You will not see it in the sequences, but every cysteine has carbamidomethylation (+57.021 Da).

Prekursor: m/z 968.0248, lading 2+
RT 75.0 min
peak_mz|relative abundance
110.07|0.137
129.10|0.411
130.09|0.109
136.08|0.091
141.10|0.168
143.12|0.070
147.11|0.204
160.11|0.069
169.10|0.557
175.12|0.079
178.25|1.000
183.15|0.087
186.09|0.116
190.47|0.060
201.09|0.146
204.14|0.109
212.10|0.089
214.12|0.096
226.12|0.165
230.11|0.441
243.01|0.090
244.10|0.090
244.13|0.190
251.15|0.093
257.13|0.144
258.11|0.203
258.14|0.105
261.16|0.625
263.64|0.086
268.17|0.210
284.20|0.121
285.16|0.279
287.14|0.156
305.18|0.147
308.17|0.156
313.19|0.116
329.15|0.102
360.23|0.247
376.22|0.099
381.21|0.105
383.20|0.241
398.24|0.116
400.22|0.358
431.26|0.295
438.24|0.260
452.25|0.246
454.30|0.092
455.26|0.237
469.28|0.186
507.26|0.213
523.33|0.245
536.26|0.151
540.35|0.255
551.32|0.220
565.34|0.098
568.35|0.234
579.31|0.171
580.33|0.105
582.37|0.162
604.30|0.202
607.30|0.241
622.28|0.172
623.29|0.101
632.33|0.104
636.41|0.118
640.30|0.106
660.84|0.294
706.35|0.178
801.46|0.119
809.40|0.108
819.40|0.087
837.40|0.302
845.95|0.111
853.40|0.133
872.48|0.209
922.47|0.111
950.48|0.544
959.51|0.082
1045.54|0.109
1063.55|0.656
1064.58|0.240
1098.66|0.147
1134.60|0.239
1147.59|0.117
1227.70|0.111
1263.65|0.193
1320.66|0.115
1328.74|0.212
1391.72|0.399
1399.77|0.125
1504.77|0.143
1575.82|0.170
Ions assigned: 1063.55 b10 | 261.16 y2 | 950.48 b9 | 129.10 y1-H2O | 1391.72 b14 | 837.40 b8 | 431.26 y4 | 660.84 b13^2+ | 285.16 internal AVN | 360.23 y3 | 607.30 b6 | 1134.60 b11 | 1328.74 y13 | 872.48 y9 | 147.11 y1 | 258.11 internal AEG | 1263.65 b12 | 244.13 y2-NH3 | 1575.82 b16 | 536.26 b5 | 1098.66 y11 | 1504.77 b15 | 110.07 H immonium | 1399.77 y14 | 284.20 internal LAV | 801.46 y8 | 398.24 internal LAVN | 313.19 internal GALA | 1320.66 b13 | 845.95 y17^2+ | 1227.70 y12 | 130.09 y1-NH3 | 1045.54 b10-H2O | 809.40 a8 | 632.33 b12^2+ | 329.15 internal AEGA | 959.51 prec-NH3^2+
Possible identities: {"IMGPHATELIAEGALAVNK": "very high"}
Modified residues: none; Chemical formula: C85H143N23O26S; Monoisotopic mass: 1934.0295 Da; Mass error: +2.8 ppm; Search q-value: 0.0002; Neutral mass: 1934.035 Da; Order taken from the database: I1-M2, G3-H5

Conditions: Sample origin: Moorella thermoacetica ATCC 39073. Conditions of this sample: strain: ATCC 39073. Enzyme used for proteolysis: trypsin. Fragmentation by HCD; spectra measured on Orbitrap Fusion Lumos.